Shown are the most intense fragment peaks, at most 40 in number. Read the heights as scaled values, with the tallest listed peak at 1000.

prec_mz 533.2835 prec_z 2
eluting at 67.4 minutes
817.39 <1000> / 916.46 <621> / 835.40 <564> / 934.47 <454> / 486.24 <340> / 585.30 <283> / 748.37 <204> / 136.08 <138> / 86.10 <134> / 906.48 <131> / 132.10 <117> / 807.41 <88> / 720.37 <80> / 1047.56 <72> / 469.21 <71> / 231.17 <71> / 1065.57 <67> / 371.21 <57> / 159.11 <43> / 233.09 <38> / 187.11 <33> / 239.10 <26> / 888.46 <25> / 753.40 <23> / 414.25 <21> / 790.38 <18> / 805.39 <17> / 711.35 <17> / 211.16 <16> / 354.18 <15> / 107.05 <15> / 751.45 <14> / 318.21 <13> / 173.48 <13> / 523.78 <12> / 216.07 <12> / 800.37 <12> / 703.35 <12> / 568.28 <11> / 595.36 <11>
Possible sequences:
* RVDDVYSVL (very strong, 99%)
Mods: none; Molecular formula: C47H76N12O16; Precursor error: +2.1 ppm; Share of listed intensity explained: 92%; Bond coverage: 6 of 8; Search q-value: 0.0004; Protein's organism: Homo sapiens
Fragment ions: 132.10: y1+; 231.17: y2+; 318.21: y3+; 371.21: b3+; 486.24: b4+; 585.30: b5+; 748.37: b6+; 835.40: b7+; 934.47: b8+; 354.18: b3-NH3+; 469.21: b4-NH3+; 568.28: b5-NH3+; 817.39: b7-H2O+; 916.46: b8-H2O+; 720.37: a6+; 807.41: a7+; 906.48: a8+; 1065.57: prec+; 159.11: internal-SV-CO; 187.11: internal-SV; 86.10: immonium L/I; 136.08: immonium Y

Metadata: In terms of species, the sample is from Homo sapiens. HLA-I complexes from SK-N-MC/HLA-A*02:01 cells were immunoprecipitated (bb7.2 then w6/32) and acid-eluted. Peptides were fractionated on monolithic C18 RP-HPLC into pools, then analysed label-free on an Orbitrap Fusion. The sample: run type: fraction series; strain: SK-N-MC expressing HLA-A*02:01; material: cells; health: Ewing sarcoma; treatment: untreated; extract: HLA class I peptides (bb7.2 immunoprecipitation); fraction: 2. Enzyme: none (no digestion step). Acquired on Orbitrap Fusion.